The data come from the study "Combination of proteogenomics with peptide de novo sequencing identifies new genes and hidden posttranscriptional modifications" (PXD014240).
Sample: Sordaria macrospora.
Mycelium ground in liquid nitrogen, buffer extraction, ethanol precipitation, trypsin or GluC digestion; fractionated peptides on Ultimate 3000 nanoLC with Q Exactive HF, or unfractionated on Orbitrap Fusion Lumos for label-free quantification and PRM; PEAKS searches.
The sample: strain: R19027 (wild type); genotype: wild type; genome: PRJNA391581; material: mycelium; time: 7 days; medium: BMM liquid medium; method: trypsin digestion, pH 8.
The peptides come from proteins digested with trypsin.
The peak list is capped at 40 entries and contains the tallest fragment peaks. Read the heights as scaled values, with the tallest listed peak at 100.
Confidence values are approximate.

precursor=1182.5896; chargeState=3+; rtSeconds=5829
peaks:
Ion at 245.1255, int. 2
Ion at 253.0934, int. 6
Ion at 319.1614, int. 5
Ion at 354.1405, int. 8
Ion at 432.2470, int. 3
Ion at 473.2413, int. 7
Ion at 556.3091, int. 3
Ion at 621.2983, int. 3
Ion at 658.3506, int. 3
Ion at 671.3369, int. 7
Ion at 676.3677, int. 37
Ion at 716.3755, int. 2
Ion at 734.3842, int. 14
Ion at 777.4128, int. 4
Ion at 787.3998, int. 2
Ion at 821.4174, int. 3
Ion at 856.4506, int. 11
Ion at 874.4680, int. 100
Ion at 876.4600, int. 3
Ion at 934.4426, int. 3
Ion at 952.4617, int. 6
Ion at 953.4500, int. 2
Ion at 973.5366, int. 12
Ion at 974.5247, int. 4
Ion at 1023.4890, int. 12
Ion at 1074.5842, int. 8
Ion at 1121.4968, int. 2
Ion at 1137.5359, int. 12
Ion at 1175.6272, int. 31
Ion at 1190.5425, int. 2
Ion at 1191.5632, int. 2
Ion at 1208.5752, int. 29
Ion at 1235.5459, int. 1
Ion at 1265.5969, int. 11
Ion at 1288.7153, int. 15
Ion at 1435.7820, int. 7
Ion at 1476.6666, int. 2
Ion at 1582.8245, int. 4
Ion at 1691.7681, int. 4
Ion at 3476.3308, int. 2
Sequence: HDTPGLLSMANAGPNTNGSQFFITTVPTPFLDGK [99%]
PTMs: none; Error: +4.9 ppm; Backbone bonds with an ion: 21 of 33; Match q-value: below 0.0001; Protein: Peptidyl-prolyl cis-trans isomerase (SMACR_05748, A0A8S8ZLU3); Measured neutral mass: 3544.747 Da; Order not shown by the fragments: H1-D2, P4-L6, P14-N17, G18-F21, P29-F30, D32-K34
Explained peaks:
y3: 319.1614
y4: 432.2470
y6: 676.3677
y7: 777.4128
y8: 874.4680
y9: 973.5366
y10: 1074.5842
y11: 1175.6272
y12: 1288.7153
y13: 1435.7820
b2: 253.0934
b3: 354.1405
b6: 621.2983
b7: 734.3842
b8: 821.4174
b9: 952.4617
b10: 1023.4890
b11: 1137.5359
b12: 1208.5752
b13: 1265.5969
b17: 1691.7681
y6-18: 658.3506
y8-18: 856.4506
b7-18: 716.3755
b9-18: 934.4426
int(PFLD): 473.2413
int(PTPFL): 556.3091
int(PTPFLD): 671.3369